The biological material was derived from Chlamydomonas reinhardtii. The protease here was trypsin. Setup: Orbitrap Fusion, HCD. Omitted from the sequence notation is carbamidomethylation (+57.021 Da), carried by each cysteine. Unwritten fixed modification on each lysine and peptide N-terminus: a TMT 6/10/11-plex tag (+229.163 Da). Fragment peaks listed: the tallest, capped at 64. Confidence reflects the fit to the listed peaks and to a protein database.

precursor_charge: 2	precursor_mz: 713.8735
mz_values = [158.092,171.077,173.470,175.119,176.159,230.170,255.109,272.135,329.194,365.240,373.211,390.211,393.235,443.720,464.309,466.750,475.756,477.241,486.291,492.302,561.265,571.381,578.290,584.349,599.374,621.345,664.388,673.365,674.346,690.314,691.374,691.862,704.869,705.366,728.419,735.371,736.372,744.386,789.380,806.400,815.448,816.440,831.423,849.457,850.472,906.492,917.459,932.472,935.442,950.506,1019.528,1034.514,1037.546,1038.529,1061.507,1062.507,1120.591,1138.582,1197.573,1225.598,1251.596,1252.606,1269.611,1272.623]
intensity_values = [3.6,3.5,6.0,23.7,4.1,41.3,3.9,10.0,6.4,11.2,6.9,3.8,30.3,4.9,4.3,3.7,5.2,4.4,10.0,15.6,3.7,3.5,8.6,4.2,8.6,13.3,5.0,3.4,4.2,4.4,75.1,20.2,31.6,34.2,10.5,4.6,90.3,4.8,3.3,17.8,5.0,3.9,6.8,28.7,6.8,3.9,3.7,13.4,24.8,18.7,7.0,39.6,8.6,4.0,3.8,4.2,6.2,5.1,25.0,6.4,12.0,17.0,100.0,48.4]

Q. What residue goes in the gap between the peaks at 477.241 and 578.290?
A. Observed difference: 101.049. Matching residue: threonine (T). Residue mass: 101.048.

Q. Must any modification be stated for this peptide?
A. Negative.

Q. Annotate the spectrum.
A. 158.09 (y1-NH3); 175.12 (y1); 230.17 (cleaved tag); 272.14 (y2-NH3); 365.24 (a1); 390.21 (y3); 393.24 (b1); 464.31 (a2); 477.24 (y4); 492.30 (b2); 561.27 (y5-NH3); 578.29 (y5); 621.35 (b3); 673.37 (y6-H2O); 674.35 (y6-NH3); 691.37 (y6); 704.87 (precursor-H2O²⁺); 705.37 (precursor-NH3²⁺); 736.37 (b4); 789.38 (y7-NH3); 806.40 (y7); 849.46 (b5); 935.44 (y8); 950.51 (b6); 1019.53 (b7-H2O); 1034.51 (y9); 1037.55 (b7); 1138.58 (b8)

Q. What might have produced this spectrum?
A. YVEDITSTNR
Probability: 99%
Other candidates: n/a